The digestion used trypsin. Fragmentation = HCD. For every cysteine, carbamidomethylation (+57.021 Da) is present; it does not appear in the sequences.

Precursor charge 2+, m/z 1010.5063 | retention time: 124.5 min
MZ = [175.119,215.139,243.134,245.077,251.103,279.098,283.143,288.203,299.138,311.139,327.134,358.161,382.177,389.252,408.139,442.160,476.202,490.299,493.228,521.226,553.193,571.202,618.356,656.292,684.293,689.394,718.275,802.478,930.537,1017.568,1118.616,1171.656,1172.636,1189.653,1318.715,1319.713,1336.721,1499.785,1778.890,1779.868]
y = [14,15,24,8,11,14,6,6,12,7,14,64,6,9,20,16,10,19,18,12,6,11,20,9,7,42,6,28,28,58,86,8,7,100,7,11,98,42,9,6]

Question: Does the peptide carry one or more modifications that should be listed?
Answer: Negative.

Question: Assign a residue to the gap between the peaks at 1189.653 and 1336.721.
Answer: The gap comes to 147.068. The residue that fits is phenylalanine (F), residue mass 147.068.

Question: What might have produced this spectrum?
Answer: IEDYYFATSQLAQTTLR, 99%

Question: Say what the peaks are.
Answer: 175.12 y1, 215.14 a2, 243.13 b2, 245.08 internal-ED, 251.10 internal-DY-CO, 279.10 internal-DY, 283.14 internal-YF-CO, 288.20 y2, 299.14 internal-YY-CO, 311.14 internal-YF, 327.13 internal-YY, 358.16 b3, 382.18 internal-YFA, 389.25 y3, 408.14 internal-EDY, 442.16 internal-DYY, 490.30 y4, 493.23 a4, 521.23 b4, 571.20 internal-EDYY, 618.36 y5, 656.29 a5, 684.29 b5, 689.39 y6, 802.48 y7, 930.54 y8, 1017.57 y9, 1118.62 y10, 1172.64 y11-NH3, 1189.65 y11, 1318.72 y12-H2O, 1336.72 y12, 1499.79 y13